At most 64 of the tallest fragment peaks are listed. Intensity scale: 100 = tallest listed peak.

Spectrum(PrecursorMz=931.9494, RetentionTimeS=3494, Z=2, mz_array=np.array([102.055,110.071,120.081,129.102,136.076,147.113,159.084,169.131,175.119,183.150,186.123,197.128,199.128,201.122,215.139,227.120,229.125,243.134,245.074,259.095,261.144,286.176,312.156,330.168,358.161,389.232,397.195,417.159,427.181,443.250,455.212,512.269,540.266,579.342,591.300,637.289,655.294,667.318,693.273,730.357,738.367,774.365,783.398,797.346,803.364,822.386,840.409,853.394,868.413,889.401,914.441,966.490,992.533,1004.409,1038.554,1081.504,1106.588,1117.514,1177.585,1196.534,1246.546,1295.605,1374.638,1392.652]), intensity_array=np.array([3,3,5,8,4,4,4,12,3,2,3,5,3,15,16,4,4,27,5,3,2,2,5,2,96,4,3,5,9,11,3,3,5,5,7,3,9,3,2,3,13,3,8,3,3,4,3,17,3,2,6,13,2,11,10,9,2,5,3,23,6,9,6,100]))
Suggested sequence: IEDIPVDDIDFSDLEK 99%
Mods: none
Chemical formula: C82H127N17O32
Monoisotopic mass: 1861.8833 Da
Intensity explained: 66%
Backbone bonds with an ion: 10 of 15
Precursor neutral mass: 1861.884 Da
Peak annotations: 102.055 (immonium E) | 120.081 (immonium F) | 129.102 (y1-H2O) | 147.113 (y1) | 197.128 (int(PV)) | 215.139 (a2) | 243.134 (b2) | 312.156 (int(PVD)) | 330.168 (a3) | 358.161 (b3) | 427.181 (int(PVDD)) | 455.212 (int(EDIP)) | 540.266 (int(PVDDI)) | 591.300 (y5) | 655.294 (int(PVDDID)) | 738.367 (y6) | 853.394 (y7) | 1081.504 (y9) | 1196.534 (y10) | 1295.605 (y11) | 1374.638 (y12-H2O) | 1392.652 (y12)

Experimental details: The sample was digested using trypsin.